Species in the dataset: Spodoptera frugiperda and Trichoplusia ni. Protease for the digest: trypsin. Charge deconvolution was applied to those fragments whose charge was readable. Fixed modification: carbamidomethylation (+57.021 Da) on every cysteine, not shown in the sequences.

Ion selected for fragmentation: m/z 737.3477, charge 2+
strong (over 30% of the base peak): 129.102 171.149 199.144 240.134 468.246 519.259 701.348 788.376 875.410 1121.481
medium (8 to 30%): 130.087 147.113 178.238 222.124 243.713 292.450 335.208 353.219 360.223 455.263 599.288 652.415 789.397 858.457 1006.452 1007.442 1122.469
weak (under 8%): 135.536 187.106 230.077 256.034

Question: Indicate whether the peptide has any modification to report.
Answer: Yes. The peptide carries the following: cyclisation to pyroglutamate on the N-terminus.

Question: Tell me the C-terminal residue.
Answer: It is lysine (K).

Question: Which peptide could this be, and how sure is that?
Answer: (pyro)-QKLDMSSPEDNVK
Probability: 0.99

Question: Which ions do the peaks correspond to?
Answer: 147.113 -> y1, 360.223 -> y3, 701.348 -> y6, 788.376 -> y7, 875.410 -> y8, 1006.452 -> y9, 1121.481 -> y10, 240.134 -> b2, 353.219 -> b3, 468.246 -> b4, 599.288 -> b5, 129.102 -> y1-H2O, 130.087 -> y1-NH3, 222.124 -> b2-H2O, 335.208 -> b3-H2O, 230.077 -> DN internal

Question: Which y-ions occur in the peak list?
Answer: y1, y3, y6, y7, y8, y9 and y10.

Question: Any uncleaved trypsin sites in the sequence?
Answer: Missed cleavage count: 1; located after K2.

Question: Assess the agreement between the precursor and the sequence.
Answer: Calculation gives m/z 737.3481, hence an error of -0.6 ppm.

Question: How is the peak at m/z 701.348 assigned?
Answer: m/z: 701.348 | Ion: y6 | Description: the last 6 residues (PEDNVK), charge 1+